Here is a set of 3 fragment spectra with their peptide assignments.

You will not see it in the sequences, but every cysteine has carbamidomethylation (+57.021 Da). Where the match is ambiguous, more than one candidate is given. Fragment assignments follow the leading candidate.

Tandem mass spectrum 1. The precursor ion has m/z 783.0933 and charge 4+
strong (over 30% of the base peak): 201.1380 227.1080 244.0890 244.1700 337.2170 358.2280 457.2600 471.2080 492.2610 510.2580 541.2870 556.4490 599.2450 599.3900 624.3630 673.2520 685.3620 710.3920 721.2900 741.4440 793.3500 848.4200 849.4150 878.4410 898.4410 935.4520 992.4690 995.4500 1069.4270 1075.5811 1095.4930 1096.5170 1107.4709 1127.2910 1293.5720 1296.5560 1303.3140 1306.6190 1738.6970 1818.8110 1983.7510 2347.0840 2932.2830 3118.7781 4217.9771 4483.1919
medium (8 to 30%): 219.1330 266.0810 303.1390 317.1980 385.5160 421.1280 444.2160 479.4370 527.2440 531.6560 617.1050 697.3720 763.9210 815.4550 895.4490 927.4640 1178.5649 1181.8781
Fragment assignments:
685.3620  y5
848.4200  y6
935.4520  y7
992.4690  y8
1178.5649  y10
1293.5720  y11
1296.5560  b24^2
1818.8110  b17-H2O
Call: NGQPESEDKYGTTTSQLDADGSYFLYSR
Probability: 0.90
Calculated mass: 3128.3847 Da | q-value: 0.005

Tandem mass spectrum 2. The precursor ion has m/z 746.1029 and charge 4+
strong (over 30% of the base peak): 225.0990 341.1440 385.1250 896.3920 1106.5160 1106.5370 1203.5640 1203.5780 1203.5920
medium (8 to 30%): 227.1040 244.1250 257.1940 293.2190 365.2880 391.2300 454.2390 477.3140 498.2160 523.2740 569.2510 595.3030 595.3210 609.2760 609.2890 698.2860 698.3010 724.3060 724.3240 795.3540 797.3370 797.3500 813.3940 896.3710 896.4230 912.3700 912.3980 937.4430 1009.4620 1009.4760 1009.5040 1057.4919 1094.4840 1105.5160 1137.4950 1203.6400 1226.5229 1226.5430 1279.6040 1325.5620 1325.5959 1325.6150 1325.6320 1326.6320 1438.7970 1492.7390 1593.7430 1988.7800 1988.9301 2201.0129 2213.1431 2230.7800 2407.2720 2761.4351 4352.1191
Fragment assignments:
609.2890  y5
724.3060  y6
795.3540  y7
896.3920  y8
1009.4760  y9
1106.5370  y10
1203.5920  y11
225.0990  b2
385.1250  b3
498.2160  b4
569.2510  b5
698.2860  b6
797.3500  b7
912.3980  b8
1226.5430  b11
1325.6150  b12
244.1250  y2-H2O
1137.4950  b10-H2O
341.1440  int. PEN
Call: SHCIAEVDKDAVPENLPPLTADFAEDK
Probability: 0.99
Calculated mass: 2980.4124 Da | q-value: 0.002

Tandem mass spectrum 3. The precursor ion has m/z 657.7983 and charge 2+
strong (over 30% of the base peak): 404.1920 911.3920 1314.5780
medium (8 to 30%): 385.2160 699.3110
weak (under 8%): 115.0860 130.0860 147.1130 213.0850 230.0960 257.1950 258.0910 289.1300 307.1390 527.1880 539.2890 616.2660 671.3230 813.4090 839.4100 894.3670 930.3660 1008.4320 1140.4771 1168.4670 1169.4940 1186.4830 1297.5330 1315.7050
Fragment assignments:
147.1130  y1
307.1390  y2
404.1920  y3
616.2660  y5
930.3660  y8
385.2160  b3
539.2890  b5
699.3110  b6
911.3920  b8
1008.4320  b9
1168.4670  b10
130.0860  y1-NH3
289.1300  y2-H2O
1140.4771  y10-H2O
894.3670  b8-NH3
671.3230  a6
1314.5780  prec
213.0850  int. PD
527.1880  int. PGCPD
Call: RVEPGCPDPCK
Probability: 0.99
Calculated mass: 1313.5856 Da | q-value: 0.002

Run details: The protein sample was treated with trypsin for digestion. The data come from TripleTOF 6600.